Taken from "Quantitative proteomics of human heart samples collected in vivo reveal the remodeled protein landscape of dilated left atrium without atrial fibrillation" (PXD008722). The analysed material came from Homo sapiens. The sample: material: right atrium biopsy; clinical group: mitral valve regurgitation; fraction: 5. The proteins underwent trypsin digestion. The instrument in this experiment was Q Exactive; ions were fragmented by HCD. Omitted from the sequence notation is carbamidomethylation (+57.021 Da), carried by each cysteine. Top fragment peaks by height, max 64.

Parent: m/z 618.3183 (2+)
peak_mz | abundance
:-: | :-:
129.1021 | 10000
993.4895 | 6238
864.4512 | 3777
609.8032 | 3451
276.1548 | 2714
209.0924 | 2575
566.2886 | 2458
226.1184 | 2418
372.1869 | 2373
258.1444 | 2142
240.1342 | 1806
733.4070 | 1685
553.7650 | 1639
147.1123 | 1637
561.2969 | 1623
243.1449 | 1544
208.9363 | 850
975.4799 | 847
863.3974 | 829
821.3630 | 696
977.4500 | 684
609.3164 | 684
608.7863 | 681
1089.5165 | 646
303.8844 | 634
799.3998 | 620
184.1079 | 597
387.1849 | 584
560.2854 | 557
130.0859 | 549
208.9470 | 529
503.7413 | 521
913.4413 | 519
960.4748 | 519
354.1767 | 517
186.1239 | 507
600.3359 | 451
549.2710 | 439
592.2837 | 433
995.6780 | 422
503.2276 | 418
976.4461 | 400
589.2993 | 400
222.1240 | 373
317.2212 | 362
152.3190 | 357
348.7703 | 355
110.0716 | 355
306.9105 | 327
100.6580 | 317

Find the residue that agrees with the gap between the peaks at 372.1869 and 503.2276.
Spacing 131.0407 -> methionine (M), residue mass 131.0405.

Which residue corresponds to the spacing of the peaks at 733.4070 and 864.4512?
The residue mass of methionine (M) is 131.0405, which matches the gap of 131.0442.

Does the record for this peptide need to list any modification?
No, nothing to report.

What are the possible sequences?
NKEMSKIEEK (99%)

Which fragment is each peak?
y1+ 147.11; y2+ 276.15; y6+ 733.41; y7+ 864.45; y8+ 993.49; y9++ 561.30; b2+ 243.14; b3+ 372.19; b4+ 503.23; b8+ 960.47; b9+ 1089.52; y1-H2O+ 129.10; y1-NH3+ 130.09; y2-H2O+ 258.14; y3-H2O+ 387.18; y8-H2O+ 975.48; b2-NH3+ 226.12; b3-H2O+ 354.18; parent-H2O++ 609.32; parent-NH3++ 609.80

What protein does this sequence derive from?
Pleckstrin homology domain-containing family A member 5 (PLEKHA5, Q9HAU0), residues 310 to 319.

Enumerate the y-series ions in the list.
y1, y2, y6, y7, y8 and y9.

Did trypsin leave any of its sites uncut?
The count is 2, after K2 and K6.

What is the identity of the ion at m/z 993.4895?
What appears at m/z 993.4895 is y8+, namely the last 8 residues (EMSKIEEK), charge 1+.